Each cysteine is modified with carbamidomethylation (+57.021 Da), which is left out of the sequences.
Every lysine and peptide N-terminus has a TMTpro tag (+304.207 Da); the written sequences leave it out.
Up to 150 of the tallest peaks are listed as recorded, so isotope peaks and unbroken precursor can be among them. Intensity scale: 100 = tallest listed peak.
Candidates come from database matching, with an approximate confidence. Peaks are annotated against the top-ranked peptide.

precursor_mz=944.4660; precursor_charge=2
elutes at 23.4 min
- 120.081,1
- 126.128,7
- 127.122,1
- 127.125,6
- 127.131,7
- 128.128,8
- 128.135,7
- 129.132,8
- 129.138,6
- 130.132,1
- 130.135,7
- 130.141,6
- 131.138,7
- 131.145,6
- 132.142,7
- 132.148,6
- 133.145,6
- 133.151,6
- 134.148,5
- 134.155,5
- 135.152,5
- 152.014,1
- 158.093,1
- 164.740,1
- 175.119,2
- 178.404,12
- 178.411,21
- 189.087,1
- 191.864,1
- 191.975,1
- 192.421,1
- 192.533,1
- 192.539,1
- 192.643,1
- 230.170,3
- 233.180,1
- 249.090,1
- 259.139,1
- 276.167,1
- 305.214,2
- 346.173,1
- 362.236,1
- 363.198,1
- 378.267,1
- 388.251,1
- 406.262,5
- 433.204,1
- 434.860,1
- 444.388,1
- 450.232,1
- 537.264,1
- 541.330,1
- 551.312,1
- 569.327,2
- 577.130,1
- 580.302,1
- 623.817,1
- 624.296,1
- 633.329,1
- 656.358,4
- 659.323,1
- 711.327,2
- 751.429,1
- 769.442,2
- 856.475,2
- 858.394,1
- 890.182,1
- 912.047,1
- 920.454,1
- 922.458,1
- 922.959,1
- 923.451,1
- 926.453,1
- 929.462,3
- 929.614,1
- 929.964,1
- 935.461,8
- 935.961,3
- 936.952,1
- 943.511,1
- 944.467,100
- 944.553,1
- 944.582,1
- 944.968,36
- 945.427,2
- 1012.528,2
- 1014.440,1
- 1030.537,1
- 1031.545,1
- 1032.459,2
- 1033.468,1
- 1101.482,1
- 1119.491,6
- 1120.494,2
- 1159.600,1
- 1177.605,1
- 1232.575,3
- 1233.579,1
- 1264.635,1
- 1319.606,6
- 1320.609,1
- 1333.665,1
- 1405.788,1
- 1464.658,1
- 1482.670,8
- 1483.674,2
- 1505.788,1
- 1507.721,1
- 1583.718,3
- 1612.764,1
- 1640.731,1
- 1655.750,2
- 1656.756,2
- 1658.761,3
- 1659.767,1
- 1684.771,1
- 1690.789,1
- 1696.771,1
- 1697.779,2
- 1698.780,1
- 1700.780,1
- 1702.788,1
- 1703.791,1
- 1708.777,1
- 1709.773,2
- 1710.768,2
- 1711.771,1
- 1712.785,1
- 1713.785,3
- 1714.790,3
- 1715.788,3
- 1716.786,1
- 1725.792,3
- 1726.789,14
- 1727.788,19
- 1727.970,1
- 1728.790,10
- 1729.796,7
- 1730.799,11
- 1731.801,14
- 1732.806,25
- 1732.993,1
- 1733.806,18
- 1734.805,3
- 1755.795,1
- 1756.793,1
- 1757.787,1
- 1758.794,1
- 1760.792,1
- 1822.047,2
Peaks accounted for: F immonium = 120.081, tag reporter = 126.128, tag reporter = 127.122, tag reporter = 127.125, tag reporter = 127.131, tag reporter = 128.128, tag reporter = 128.135, tag reporter = 129.132, tag reporter = 129.138, tag reporter = 130.132, tag reporter = 130.135, tag reporter = 130.141, tag reporter = 131.138, tag reporter = 131.145, tag reporter = 132.142, tag reporter = 132.148, tag reporter = 133.145, tag reporter = 133.151, tag reporter = 134.148, tag reporter = 134.155, tag reporter = 135.152, y1-17 = 158.093, y1 = 175.119, y2-17 = 259.139, y2 = 276.167, cleaved tag = 305.214, y3-17 = 346.173, y3 = 363.198, a1 = 378.267, b1 = 406.262, y4-17 = 433.204, y4 = 450.232, y5 = 537.264, a2 = 541.330, b2-18 = 551.312, b2 = 569.327, y6 = 624.296, b3 = 656.358, y7 = 711.327, b4-18 = 751.429, b4 = 769.442, b5 = 856.475, y8 = 858.394, precursor-18^2 = 935.461, precursor-18^2 iso1 = 935.961, precursor^2 = 944.467, precursor^2 iso1 = 944.968, b7-18 = 1012.528, y10-18 = 1014.440, b7 = 1030.537, b7 iso1 = 1031.545, y10 = 1032.459, y10 iso1 = 1033.468, y11-18 = 1101.482, y11 = 1119.491, y11 iso1 = 1120.494, b8-18 = 1159.600, b8 = 1177.605, y12 = 1232.575, y12 iso1 = 1233.579, b9 = 1264.635, y13 = 1319.606, y13 iso1 = 1320.609, b10-18 = 1333.665, y14-18 = 1464.658, y14 = 1482.670, y14 iso1 = 1483.674, b12-18 = 1507.721, b13 = 1612.764
Rank 1: TYSLSSSFSSSSSTR
Probability correct: 99%
Modifications: only the fixed ones
Precursor mass error: -0.4 ppm
Cleavages seen: 13 of 14
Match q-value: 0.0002
From protein: Cyclin-T1 (CCNT1, O60563)
Measured neutral mass: 1886.917 Da
Order not shown by the fragments: none

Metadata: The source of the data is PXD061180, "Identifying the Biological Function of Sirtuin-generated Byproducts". organism=Homo sapiens. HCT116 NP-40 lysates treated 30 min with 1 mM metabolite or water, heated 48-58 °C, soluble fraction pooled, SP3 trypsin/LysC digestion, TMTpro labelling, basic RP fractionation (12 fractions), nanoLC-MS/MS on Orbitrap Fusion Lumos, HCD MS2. Recorded for this sample: strain: HCT116; material: cell lysate; extract: soluble fraction after 48-58 °C heat gradient; multiplexed treatments: water control, O-acetyl-ADP-ribose, ADP-ribose, nicotinamide, NAD, AMP (1 mM each). Protein cleavage by trypsin. Fragmentation was carried out by HCD, with Orbitrap Fusion Lumos as the instrument.